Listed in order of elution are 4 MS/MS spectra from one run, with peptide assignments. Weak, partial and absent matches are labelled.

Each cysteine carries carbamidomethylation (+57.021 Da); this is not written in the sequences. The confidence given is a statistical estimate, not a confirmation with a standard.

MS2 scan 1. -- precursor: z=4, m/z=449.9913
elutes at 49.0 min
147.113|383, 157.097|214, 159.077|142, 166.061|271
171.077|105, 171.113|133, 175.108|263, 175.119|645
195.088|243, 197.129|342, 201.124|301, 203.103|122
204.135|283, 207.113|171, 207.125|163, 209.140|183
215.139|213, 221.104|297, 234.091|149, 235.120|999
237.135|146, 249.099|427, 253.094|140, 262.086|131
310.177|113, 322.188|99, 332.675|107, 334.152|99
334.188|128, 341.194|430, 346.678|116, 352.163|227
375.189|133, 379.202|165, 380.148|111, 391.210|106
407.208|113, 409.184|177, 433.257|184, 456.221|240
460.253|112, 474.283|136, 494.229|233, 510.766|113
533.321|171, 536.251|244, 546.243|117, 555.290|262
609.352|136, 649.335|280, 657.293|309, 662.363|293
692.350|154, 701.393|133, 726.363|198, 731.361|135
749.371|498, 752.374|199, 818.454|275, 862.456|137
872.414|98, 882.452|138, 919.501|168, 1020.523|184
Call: SKPHVN(+0.98)IGTIGHVDHGK, 90%
Modifications: deamidation on N6 | Precursor mass error: +1.8 ppm
What each peak is:
y1: 147.113
b3++: 157.097
y2: 204.135
b6++: 332.675
int. PHV: 334.188
y3: 341.194
y6++: 346.678
int. HVN(+0.98): 352.163
y7++: 375.189
int. GHVD: 409.184
y4: 456.221
y10++: 510.766
y5: 555.290
b13-H2O++: 662.363
y6: 692.350
y7-H2O: 731.361
y7: 749.371
y8: 862.456
y10: 1020.523

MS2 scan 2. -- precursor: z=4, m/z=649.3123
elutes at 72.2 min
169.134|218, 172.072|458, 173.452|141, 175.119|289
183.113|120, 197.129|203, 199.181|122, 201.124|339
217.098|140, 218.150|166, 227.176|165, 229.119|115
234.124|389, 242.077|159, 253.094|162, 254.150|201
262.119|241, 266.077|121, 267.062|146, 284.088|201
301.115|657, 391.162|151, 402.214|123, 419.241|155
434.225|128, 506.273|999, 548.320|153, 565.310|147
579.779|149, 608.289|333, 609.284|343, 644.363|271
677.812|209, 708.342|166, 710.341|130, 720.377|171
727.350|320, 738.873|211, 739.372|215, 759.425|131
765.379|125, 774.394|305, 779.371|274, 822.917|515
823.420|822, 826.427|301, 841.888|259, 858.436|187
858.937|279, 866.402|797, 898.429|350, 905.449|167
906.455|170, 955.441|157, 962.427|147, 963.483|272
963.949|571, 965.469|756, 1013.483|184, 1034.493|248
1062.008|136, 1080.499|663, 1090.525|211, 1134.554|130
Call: NGEIGPVMLGRDHHDVSGTDSPFR via the M+1 peak, 99%
Modifications: none
What each peak is:
int. PV-CO: 169.134
b2: 172.072
y1: 175.119
int. PV: 197.129
int. DH: 253.094
int. GPV: 254.150
b3-NH3: 284.088
b3: 301.115
y3-NH3: 402.214
y3: 419.241
y4: 506.273
y11++: 609.284
y12++: 677.812
y19+++: 708.342
y20+++: 727.350
y7: 779.371
y15++: 841.888
y8: 866.402
y16++: 898.429
y17-NH3++: 955.441
y17++: 963.949
y9: 965.469
y18++: 1013.483
y19++: 1062.008
y10: 1080.499
y20++: 1090.525

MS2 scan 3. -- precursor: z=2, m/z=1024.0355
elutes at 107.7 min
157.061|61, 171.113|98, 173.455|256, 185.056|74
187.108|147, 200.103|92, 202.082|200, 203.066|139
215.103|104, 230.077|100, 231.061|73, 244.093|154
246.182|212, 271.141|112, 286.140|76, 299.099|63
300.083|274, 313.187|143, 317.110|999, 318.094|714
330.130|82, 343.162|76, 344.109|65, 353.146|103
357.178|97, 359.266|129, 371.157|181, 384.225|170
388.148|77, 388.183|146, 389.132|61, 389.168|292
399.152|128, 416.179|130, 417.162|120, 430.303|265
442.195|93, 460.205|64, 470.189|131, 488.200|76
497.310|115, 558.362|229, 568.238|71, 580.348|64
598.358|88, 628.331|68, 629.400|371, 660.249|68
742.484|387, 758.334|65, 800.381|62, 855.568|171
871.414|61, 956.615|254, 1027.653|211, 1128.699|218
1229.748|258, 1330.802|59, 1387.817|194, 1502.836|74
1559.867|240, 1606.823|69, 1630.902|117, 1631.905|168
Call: SN(+0.98)DVAGDGTTTATILAQAIVK, 80%
What each peak is:
int. VA: 171.113
b2-H2O: 185.056
int. DV-CO: 187.108
int. AQ: 200.103
b2: 203.066
int. DV: 215.103
int. GDG: 230.077
int. N(+0.98)D: 231.061
int. AGD: 244.093
y2: 246.182
int. AQA: 271.141
int. DVA: 286.140
b3-H2O: 300.083
int. LAQ: 313.187
b3: 318.094
int. N(+0.98)DV: 330.130
int. DVAG: 343.162
y3: 359.266
int. LAQA: 384.225
a4: 389.168
b4-H2O: 399.152
b4: 417.162
y4: 430.303
a5: 460.205
b5-H2O: 470.189
b5: 488.200
y5: 558.362
y6: 629.400
b7: 660.249
y7: 742.484
y8: 855.568
y9: 956.615
y10: 1027.653
y11: 1128.699
y12: 1229.748
y13: 1330.802
y14: 1387.817
y15: 1502.836
y16: 1559.867
y17: 1630.902
y17 13C: 1631.905

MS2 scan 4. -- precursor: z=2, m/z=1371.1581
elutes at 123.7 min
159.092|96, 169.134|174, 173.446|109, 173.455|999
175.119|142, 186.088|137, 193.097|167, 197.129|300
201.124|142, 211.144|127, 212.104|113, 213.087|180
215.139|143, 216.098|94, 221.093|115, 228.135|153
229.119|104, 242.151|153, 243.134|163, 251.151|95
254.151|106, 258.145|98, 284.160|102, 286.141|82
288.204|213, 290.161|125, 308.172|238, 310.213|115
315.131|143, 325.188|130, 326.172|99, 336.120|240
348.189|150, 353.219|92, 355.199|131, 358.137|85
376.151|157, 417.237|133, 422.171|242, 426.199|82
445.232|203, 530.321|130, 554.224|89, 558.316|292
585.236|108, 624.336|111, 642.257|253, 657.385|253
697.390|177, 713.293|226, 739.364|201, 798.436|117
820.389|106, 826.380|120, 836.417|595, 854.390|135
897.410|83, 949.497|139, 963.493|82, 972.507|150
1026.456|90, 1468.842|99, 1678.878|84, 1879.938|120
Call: GLHHLVWEIVDNSVDEALAGYCDK via the M+1 peak, 98%
Modifications: only the fixed ones
What each peak is:
immonium W: 159.092
int. LAG: 242.151
b3-H2O: 290.161
b3: 308.172
a4: 417.237
y3: 422.171
b4: 445.232
a5: 530.321
b5: 558.316
y4: 585.236
y5: 642.257
b6: 657.385
y6: 713.293
y7: 826.380
y8: 897.410
b8: 972.507
y9: 1026.456

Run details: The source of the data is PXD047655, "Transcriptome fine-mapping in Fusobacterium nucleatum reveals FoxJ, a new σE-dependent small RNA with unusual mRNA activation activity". Sample origin: Fusobacterium nucleatum subsp. nucleatum ATCC 23726. The sample: strain: ATCC 23726; material: cells; genome: NZ_CP028109.1. Digestion protease: trypsin. Acquisition: HCD on Orbitrap Fusion.